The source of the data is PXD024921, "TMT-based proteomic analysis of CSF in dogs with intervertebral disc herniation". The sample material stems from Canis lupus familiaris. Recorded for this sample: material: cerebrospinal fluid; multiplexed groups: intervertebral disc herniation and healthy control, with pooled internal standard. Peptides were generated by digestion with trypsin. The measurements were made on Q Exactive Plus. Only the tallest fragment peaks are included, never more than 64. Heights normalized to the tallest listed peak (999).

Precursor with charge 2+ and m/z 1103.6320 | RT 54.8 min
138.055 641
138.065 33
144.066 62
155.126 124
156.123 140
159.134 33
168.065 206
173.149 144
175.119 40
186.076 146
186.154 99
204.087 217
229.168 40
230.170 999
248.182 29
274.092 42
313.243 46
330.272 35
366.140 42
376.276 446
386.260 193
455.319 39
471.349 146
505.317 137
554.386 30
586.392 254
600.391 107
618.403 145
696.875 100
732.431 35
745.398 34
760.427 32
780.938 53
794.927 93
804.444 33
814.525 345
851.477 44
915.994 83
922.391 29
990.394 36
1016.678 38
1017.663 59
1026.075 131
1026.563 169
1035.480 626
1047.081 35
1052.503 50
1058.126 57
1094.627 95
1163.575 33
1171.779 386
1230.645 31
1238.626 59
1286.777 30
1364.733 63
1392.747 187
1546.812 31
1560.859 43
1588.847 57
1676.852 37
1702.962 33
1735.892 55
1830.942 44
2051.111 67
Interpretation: LK[TMT6plex]EC[Carbamidomethyl]C[Carbamidomethyl]DK[TMT6plex]PVLEK[TMT6plex]
Certainty: 99%
Elemental formula: C88[13C]12H171N20[15N]3O27S2
Intensity explained: 58%
Backbone bonds with an ion: 10 of 11
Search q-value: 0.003
Source protein: Albumin (ALB, P49822)
Residues: 299-310
Residues whose order the peaks leave open: C5-D6
Ions assigned: 230.170 -> tag ion, 376.276 -> y1+, 455.319 -> int(K[TMT6plex]P), 471.349 -> b2+, 505.317 -> y2+, 554.386 -> int(K[TMT6plex]PV), 586.392 -> y6++, 600.391 -> b3+, 618.403 -> y3+, 696.875 -> b7++, 732.431 -> a4+, 745.398 -> b8++, 760.427 -> b4+, 794.927 -> b9++, 814.525 -> y5+, 851.477 -> b10++, 915.994 -> b11++, 1035.480 -> b6+, 1047.081 -> y11++, 1094.627 -> p-H2O++, 1171.779 -> y6+, 1364.733 -> a7+, 1392.747 -> b7+, 1560.859 -> a9+, 1588.847 -> b9+, 1735.892 -> y10+